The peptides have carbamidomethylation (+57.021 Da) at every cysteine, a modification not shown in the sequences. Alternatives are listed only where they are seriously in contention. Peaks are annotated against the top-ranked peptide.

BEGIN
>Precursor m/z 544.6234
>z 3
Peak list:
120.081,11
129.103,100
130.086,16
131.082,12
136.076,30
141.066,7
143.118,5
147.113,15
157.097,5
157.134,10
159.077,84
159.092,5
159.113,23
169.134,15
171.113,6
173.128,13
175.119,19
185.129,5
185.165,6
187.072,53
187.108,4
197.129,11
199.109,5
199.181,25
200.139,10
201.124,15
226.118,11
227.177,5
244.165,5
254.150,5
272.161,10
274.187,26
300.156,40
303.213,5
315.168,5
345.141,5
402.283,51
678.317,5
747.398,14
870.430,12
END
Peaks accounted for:
- 147.11: y1 +K
- 303.21: y2 +R
- 402.28: y3 +V
- 747.40: y6 +ETD
- 187.07: b2 +DA
- 300.16: b3 +L
- 129.10: y1-H2O
- 130.09: y1-NH3
- 159.08: a2
- 272.16: a3
- 157.13: int. AL-CO
- 173.13: int. IS-CO
- 185.13: int. AL
- 199.18: int. LI-CO
- 201.12: int. IS
- 227.18: int. LI
- 315.17: int. ADK
- 345.14: int. SAAD
Leading candidate: DALISAADKETDVRK (confidence 90%)
Modified residues: none; Elemental formula: C68H118N20O26; Protein match: Reverse transcriptase domain-containing protein (SMACR_06591, A0A8S8ZYK5); Position in protein: 35-49; Taxon: Sordaria macrospora; Measured neutral mass: 1630.848 Da

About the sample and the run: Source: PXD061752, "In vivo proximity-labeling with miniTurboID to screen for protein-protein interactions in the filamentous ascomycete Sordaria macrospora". Taxon: Sordaria macrospora. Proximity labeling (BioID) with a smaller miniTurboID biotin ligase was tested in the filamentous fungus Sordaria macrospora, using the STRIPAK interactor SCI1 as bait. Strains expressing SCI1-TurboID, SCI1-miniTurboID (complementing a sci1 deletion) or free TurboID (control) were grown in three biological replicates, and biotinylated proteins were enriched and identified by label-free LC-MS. Mycelium grown 3 days in BMM, biotin pulse; lysis, Strep-Tactin affinity capture of biotinylated proteins, SDS-PAGE, in-gel trypsin digestion, C18 StageTips; nanoLC C18 on Q Exactive HF, data-dependent top10 HCD; MaxQuant LFQ. Sample conditions: material: mycelium, biotin affinity-enriched proteins; medium: Biomalt maize medium. Proteins were digested with trypsin. Analysis was carried out on Q Exactive HF. Processing: isotope clusters collapsed and converted to charge 1; other peaks left as measured.